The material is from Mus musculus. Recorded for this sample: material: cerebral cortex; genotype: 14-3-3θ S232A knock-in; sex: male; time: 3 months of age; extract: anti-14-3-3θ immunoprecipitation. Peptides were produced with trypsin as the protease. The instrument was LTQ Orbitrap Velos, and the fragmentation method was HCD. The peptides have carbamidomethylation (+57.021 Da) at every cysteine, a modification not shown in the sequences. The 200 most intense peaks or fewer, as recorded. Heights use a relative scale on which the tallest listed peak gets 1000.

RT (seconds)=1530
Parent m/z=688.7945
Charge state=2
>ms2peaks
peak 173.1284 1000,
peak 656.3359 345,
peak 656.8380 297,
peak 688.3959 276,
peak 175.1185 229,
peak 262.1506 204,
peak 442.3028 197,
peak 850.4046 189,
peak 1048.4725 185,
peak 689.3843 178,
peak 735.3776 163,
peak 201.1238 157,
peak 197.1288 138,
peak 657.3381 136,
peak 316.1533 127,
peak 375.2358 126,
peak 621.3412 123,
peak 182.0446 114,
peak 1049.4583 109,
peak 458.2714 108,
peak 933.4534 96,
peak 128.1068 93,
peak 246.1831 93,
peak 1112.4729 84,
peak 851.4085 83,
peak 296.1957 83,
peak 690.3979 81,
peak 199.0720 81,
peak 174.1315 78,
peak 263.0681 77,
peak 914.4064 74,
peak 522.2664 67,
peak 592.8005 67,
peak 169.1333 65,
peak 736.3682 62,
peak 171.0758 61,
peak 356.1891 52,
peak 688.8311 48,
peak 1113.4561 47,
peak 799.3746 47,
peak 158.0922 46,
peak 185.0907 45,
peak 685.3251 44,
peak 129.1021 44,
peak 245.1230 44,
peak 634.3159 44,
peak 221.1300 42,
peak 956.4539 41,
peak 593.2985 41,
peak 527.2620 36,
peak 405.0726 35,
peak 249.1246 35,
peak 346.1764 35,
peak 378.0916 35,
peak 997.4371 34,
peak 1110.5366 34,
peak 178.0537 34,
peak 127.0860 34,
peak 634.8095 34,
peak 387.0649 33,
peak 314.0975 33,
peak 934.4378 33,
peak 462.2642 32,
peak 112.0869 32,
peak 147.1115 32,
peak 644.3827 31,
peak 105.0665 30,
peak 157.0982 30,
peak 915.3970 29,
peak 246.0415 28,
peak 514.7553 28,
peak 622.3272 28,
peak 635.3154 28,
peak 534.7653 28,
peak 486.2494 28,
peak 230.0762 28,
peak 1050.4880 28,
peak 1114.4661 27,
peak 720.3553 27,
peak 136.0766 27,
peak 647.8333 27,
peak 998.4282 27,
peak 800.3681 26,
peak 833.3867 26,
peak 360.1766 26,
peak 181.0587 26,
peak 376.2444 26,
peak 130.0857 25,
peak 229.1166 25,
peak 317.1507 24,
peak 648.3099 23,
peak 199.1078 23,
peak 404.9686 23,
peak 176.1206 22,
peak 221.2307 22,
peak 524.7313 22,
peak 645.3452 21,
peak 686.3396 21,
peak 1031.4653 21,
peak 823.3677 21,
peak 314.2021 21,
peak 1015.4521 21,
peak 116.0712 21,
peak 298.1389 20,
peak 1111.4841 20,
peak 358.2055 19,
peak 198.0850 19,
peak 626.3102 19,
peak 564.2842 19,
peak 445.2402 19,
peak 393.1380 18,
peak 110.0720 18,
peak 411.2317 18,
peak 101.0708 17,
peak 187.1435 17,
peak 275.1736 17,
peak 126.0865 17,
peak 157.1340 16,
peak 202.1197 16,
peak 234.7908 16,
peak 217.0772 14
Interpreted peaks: 175.1185 y1 +R, 262.1506 y2 +S, 375.2358 y3 +L, 522.2664 y4 +M[Oxidation], 685.3251 y5 +Y, 799.3746 y6 +N, 914.4064 y7 +D, 201.1238 b2 +SI, 316.1533 b3 +D, 158.0922 y1-NH3, 245.1230 y2-NH3, 358.2055 y3-NH3, 458.2714 y4-CH4SO, 735.3776 y6-CH4SO, 850.4046 y7-CH4SO, 997.4371 y8-CH4SO, 1112.4729 y9-CH4SO, 298.1389 b3-H2O, 173.1284 a2, 393.1380 internal DNY, 112.0869 R-NH3 immonium, 136.0766 Y immonium, 174.1315 a2 isotope, 176.1206 y1 isotope, 851.4085 y7-CH4SO isotope
Sequence: SIDM[Oxidation]DNYM[Oxidation]LSR (99%)
Modified residues: oxidation on M4 and oxidation on M8
Monoisotopic mass: 1375.5748 Da
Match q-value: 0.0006
Protein's organism: Mus musculus
Observed mass: 1375.574 Da
Residues whose order the peaks leave open: S1-I2